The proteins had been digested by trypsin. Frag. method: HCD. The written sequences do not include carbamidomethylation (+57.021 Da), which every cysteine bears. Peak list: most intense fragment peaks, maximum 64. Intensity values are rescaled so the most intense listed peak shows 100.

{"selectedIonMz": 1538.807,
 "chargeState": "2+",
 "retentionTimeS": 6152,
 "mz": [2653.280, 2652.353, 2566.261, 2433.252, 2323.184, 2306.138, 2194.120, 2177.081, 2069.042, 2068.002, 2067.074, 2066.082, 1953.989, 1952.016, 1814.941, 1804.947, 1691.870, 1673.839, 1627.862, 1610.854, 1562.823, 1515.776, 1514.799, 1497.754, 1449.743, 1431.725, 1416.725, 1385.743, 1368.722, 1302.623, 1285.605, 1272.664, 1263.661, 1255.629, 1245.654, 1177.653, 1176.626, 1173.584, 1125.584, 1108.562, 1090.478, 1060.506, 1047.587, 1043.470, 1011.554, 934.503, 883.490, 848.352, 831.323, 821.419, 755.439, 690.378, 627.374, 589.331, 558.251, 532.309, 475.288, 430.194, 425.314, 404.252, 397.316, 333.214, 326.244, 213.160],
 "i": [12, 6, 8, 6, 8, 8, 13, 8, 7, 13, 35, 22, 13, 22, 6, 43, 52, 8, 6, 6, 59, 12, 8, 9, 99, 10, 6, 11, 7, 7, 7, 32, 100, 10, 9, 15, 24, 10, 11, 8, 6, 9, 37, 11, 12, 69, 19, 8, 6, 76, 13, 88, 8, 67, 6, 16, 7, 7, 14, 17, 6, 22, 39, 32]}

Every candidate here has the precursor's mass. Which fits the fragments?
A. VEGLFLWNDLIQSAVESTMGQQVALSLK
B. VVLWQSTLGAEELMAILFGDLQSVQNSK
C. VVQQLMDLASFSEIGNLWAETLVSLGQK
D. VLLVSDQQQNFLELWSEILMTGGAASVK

Answer: D
b and y ions with a match: 2 for A, 0 for B, 1 for C and 29 for D.

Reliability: 99%
What each peak is: 213.160 (b2), 326.244 (b3), 333.214 (y3), 397.316 (a4), 404.252 (y4), 425.314 (b4), 430.194 (VSDQ internal), 475.288 (y5), 532.309 (y6), 589.331 (y7), 627.374 (b6), 690.378 (y8), 821.419 (y9), 883.490 (b8), 934.503 (y10), 1011.554 (b9), 1047.587 (y11), 1108.562 (b10-NH3), 1125.584 (b10), 1176.626 (y12), 1245.654 (y13-H2O), 1255.629 (b11-NH3), 1263.661 (y13), 1272.664 (b11), 1368.722 (b12-NH3), 1385.743 (b12), 1431.725 (y14-H2O), 1449.743 (y14), 1497.754 (b13-NH3), 1514.799 (b13), 1562.823 (y15), 1610.854 (b14-NH3), 1627.862 (b14), 1691.870 (y16), 1804.947 (y17), 1952.016 (y18), 2066.082 (y19), 2067.074 (y19 13C), 2177.081 (y20-NH3), 2194.120 (y20)